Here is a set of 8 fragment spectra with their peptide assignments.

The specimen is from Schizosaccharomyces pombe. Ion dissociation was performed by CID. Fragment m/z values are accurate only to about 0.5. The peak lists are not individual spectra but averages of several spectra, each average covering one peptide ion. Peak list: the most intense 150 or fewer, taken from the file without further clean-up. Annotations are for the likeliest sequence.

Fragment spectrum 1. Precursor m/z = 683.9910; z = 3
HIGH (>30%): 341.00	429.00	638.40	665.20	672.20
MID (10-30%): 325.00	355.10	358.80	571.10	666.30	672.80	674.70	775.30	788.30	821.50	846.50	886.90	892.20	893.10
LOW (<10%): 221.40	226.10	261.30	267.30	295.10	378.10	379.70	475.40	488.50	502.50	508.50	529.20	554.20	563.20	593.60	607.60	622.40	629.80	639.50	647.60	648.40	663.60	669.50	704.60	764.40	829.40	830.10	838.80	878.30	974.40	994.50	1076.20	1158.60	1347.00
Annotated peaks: 261.30 [y2], 475.40 [y4], 563.20 [b5], 571.10 [y11-H2O 2+], 638.40 [b12 2+], 665.20 [b13-H2O 2+ or b13-NH3 2+], 704.60 [y6], 764.40 [b7], 775.30 [y7], 788.30 [b15 2+], 830.10 [b16-H2O 2+], 838.80 [b16 2+], 846.50 [y8], 886.90 [b17-NH3 2+ or b17-H2O 2+], 892.20 [b8], 893.10 [b8 isotope], 974.40 [y9], 1158.60 [y11]
Interpretation: Q(-17.03)QHDASNQPSQAAQTTINK
Confidence: 0.99
PTMs: cyclisation to pyroglutamate on Q1
Explained intensity: 37%
Bond coverage: 10 of 18

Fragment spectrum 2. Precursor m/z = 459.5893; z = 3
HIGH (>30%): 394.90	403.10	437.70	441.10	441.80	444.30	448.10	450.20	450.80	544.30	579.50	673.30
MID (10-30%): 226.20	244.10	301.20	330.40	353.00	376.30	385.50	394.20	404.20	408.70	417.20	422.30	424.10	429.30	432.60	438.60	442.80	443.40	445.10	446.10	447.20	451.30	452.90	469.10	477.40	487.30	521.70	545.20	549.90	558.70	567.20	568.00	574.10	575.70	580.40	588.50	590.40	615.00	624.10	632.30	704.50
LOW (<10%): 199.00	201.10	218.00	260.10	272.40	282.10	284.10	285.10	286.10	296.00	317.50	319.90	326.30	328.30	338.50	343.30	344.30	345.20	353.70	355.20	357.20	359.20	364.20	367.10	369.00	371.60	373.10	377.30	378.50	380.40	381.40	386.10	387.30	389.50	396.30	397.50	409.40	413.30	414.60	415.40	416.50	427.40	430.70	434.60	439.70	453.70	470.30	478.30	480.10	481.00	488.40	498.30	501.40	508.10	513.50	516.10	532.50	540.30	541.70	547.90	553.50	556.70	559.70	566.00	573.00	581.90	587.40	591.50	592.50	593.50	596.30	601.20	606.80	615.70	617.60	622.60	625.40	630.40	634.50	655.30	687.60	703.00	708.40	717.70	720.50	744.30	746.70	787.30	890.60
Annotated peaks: 226.20 [y2-H2O], 244.10 [y2 or y4 2+], 353.00 [b6 2+], 355.20 [y3-H2O], 364.20 [b3], 394.20 [y7 2+], 417.20 [b7 2+], 450.80 [y8 2+], 477.40 [b4], 478.30 [b4 isotope], 487.30 [y4], 488.40 [y4 isotope], 544.30 [y5], 545.20 [y5 isotope], 575.70 [y10 2+], 590.40 [b5], 591.50 [b5 isotope], 632.30 [y11 2+], 673.30 [y6], 704.50 [b6], 787.30 [y7], 890.60 [b8]
Interpretation: ILHLLNEGNEPK
Confidence: 0.99
PTMs: none
Explained intensity: 24%
Bond coverage: 8 of 11

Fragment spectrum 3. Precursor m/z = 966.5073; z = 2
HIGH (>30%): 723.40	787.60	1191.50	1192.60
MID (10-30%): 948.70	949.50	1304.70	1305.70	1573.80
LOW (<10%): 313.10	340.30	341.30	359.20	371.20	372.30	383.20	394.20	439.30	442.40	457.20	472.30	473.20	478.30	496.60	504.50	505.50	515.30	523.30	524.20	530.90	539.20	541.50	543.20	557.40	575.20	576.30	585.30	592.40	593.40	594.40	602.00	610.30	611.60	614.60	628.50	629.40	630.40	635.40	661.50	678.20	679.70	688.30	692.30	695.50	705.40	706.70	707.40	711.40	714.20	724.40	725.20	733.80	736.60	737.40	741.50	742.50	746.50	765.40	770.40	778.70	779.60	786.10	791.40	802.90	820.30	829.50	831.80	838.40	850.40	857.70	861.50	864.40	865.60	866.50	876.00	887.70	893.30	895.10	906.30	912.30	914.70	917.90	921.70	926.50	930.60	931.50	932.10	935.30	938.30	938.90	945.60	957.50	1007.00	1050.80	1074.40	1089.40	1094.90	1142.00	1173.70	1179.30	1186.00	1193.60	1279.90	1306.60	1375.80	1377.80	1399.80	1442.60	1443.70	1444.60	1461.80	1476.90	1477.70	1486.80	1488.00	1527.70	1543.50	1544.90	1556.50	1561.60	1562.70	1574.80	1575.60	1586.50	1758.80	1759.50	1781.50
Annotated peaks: 341.30 [b4-H2O], 371.20 [y3], 372.30 [y3 isotope], 472.30 [y4], 473.20 [y4 isotope], 610.30 [b7-H2O], 635.40 [y5], 688.30 [y12 2+], 723.40 [b8-H2O], 724.40 [b8-H2O isotope], 736.60 [y6], 737.40 [y6 isotope], 741.50 [b8], 742.50 [b8 isotope], 787.60 [y14 2+], 838.40 [b9], 864.40 [y7], 865.60 [y7 isotope], 866.50 [y16 2+], 948.70 [y8-NH3], 1173.70 [y10-H2O], 1191.50 [y10], 1192.60 [y10 isotope], 1304.70 [y11], 1305.70 [y11 isotope], 1375.80 [y12], 1442.60 [b14-H2O], 1544.90 [b15-NH3], 1573.80 [y14], 1574.80 [y14 isotope]
Interpretation: SLGTPTALPETQTYTPVR
Confidence: 0.99
PTMs: none
Explained intensity: 66%
Bond coverage: 11 of 17

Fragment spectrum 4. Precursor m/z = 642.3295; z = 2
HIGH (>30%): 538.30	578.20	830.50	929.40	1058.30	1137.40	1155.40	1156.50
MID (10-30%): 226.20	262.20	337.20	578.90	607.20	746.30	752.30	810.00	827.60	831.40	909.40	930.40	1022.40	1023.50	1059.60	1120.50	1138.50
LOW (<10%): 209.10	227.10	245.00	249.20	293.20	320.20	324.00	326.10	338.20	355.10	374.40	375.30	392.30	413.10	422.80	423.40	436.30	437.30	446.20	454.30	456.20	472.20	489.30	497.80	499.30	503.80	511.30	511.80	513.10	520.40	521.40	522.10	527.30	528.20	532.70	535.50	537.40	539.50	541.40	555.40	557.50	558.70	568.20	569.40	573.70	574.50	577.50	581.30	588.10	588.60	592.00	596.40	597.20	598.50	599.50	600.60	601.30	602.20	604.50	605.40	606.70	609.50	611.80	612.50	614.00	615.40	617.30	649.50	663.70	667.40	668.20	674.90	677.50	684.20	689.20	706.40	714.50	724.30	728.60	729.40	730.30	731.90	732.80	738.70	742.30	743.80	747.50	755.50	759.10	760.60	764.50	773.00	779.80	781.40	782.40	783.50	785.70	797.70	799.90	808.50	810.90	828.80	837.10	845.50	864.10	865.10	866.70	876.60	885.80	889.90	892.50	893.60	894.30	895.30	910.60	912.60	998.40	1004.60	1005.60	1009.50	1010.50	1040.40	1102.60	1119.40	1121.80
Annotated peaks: 209.10 [b2-NH3], 226.20 [b2], 262.20 [y2], 337.20 [b3-H2O], 355.10 [b3], 375.30 [y3], 454.30 [b4], 538.30 [y4], 578.20 [y9 2+], 617.30 [b5], 667.40 [y5], 729.40 [b6-NH3], 730.30 [b6-NH3 isotope], 746.30 [b6], 830.50 [y6], 831.40 [y6 isotope], 909.40 [b7], 910.60 [b7 isotope], 929.40 [y7], 930.40 [y7 isotope], 1022.40 [b8], 1023.50 [b8 isotope], 1040.40 [y8-H2O], 1058.30 [y8], 1119.40 [b9-H2O], 1120.50 [b9-NH3], 1137.40 [b9], 1138.50 [b9 isotope], 1155.40 [y9], 1156.50 [y9 isotope]
Interpretation: KPEVYEYLDK
Confidence: 0.99
PTMs: none
Explained intensity: 52%
Bond coverage: 9 of 9

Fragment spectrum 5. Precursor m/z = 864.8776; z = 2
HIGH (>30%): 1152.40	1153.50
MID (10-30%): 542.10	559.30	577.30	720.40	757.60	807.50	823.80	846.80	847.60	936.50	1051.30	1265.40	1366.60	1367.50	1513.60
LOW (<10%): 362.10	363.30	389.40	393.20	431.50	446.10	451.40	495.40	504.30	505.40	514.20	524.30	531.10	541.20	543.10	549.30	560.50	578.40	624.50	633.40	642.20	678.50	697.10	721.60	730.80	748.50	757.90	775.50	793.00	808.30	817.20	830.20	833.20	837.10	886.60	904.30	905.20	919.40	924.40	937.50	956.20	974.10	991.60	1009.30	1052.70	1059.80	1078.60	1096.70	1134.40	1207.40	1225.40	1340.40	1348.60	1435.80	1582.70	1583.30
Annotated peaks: 389.40 [y3], 446.10 [b4-H2O], 504.30 [y4], 505.40 [y4 isotope], 559.30 [b5-H2O], 577.30 [b5], 578.40 [b5 isotope], 720.40 [y6], 721.60 [y6 isotope], 748.50 [y13-H2O 2+], 757.60 [y13 2+], 807.50 [y7], 904.30 [b8-H2O], 919.40 [y8-NH3], 936.50 [y8], 937.50 [y8 isotope], 1009.30 [b9], 1051.30 [y9], 1078.60 [b10-H2O], 1134.40 [y10-H2O], 1152.40 [y10], 1153.50 [y10 isotope], 1207.40 [b11-H2O], 1225.40 [b11], 1265.40 [y11], 1340.40 [b12], 1348.60 [y12-H2O], 1366.60 [y12], 1367.50 [y12 isotope], 1513.60 [y13], 1582.70 [b14]
Interpretation: SQM(+15.99)TITDESSEDLEK
Confidence: 0.99
PTMs: oxidation on M3
Explained intensity: 67%
Bond coverage: 11 of 14

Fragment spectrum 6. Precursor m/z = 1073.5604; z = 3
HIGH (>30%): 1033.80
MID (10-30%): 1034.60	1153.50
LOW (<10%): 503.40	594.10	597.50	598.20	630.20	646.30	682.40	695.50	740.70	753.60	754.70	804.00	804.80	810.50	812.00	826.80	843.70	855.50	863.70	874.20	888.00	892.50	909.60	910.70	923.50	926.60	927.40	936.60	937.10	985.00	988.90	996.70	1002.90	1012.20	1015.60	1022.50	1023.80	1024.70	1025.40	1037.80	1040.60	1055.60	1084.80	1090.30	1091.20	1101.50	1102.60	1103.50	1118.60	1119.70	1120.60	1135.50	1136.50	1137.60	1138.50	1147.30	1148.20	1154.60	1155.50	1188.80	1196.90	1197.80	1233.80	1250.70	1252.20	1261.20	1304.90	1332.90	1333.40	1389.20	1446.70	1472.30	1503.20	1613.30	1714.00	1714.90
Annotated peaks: 597.50 [y11 2+], 753.60 [y14 2+], 804.00 [y15 2+], 936.60 [y18 2+], 985.00 [y19 2+], 1024.70 [y20-H2O 2+], 1033.80 [y20 2+], 1135.50 [b11-H2O], 1136.50 [b11-NH3], 1137.60 [b11-NH3 isotope], 1147.30 [y22 2+], 1153.50 [b11], 1154.60 [b11 isotope], 1196.90 [y23 2+], 1332.90 [y26 2+]
Interpretation: NVNNLGSQVNIPPPPATPSQPPRPPTNASTR
Confidence: 0.90
PTMs: none
Explained intensity: 68%
Bond coverage: 9 of 30

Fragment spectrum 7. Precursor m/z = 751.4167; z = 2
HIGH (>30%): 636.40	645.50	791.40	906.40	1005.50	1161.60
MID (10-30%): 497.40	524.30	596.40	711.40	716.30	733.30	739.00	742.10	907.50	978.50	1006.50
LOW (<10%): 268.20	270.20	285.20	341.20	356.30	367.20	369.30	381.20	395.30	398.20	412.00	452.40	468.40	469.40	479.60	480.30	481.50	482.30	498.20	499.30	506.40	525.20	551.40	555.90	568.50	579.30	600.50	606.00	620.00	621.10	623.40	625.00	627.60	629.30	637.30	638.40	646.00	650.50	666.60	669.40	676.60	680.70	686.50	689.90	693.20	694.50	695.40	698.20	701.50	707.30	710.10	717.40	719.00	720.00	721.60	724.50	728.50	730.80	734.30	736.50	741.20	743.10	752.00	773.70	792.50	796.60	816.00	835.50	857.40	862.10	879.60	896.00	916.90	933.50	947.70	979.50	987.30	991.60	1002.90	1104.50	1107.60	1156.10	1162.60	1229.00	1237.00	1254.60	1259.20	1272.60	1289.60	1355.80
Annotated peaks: 341.20 [b3], 381.20 [b4-NH3], 395.30 [y3], 398.20 [b4], 480.30 [b5-NH3], 497.40 [b5], 498.20 [b5 isotope], 524.30 [y4], 525.20 [y4 isotope], 579.30 [b6-NH3], 596.40 [b6], 623.40 [y5], 636.40 [y12-H2O 2+], 645.50 [y12 2+], 711.40 [b7], 742.10 [precursor-H2O 2+], 791.40 [y7], 792.50 [y7 isotope], 879.60 [b9], 906.40 [y8], 907.50 [y8 isotope], 978.50 [b10], 979.50 [b10 isotope], 1005.50 [y9], 1006.50 [y9 isotope], 1104.50 [y10], 1107.60 [b11], 1161.60 [y11], 1162.60 [y11 isotope], 1254.60 [b12], 1272.60 [y12-NH3], 1289.60 [y12], 1355.80 [b13]
Interpretation: IVQGVVDPAVEFTK
Confidence: 0.99
PTMs: none
Explained intensity: 63%
Bond coverage: 11 of 13

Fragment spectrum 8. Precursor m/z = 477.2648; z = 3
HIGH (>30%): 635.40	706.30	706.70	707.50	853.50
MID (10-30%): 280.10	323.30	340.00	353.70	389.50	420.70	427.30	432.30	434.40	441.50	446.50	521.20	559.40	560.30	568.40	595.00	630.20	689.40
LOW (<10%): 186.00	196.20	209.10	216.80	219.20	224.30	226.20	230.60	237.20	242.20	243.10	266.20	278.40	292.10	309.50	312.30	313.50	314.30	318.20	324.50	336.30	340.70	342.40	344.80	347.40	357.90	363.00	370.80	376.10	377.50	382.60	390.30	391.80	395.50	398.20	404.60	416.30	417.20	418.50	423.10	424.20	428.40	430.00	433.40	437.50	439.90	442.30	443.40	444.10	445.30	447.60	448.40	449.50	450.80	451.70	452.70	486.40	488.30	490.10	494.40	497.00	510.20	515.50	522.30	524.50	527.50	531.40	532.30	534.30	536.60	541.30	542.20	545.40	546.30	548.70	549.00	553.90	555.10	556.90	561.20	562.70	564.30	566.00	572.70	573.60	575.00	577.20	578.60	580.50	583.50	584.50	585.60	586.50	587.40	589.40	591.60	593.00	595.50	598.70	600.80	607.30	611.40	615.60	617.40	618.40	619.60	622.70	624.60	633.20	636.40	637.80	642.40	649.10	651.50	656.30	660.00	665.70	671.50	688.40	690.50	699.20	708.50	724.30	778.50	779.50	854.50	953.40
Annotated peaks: 242.20 [b2], 323.30 [b3-H2O], 353.70 [y7 2+ or b6-H2O 2+], 389.50 [b7-H2O 2+], 427.30 [y8 2+], 434.40 [y4], 446.50 [b8-H2O 2+], 521.20 [y5], 522.30 [y5 isotope], 545.40 [y10 2+], 559.40 [b5-H2O], 560.30 [b5-NH3], 561.20 [b5-NH3 isotope], 595.00 [y11 2+], 618.40 [y6-NH3], 619.60 [y6-NH3 isotope], 635.40 [y6], 636.40 [y6 isotope], 689.40 [y7-NH3], 690.50 [y7-NH3 isotope], 706.70 [y7], 853.50 [y8], 854.50 [y8 isotope]
Interpretation: QLVHVFANSSTVK
Confidence: 0.99
PTMs: none
Explained intensity: 34%
Bond coverage: 7 of 12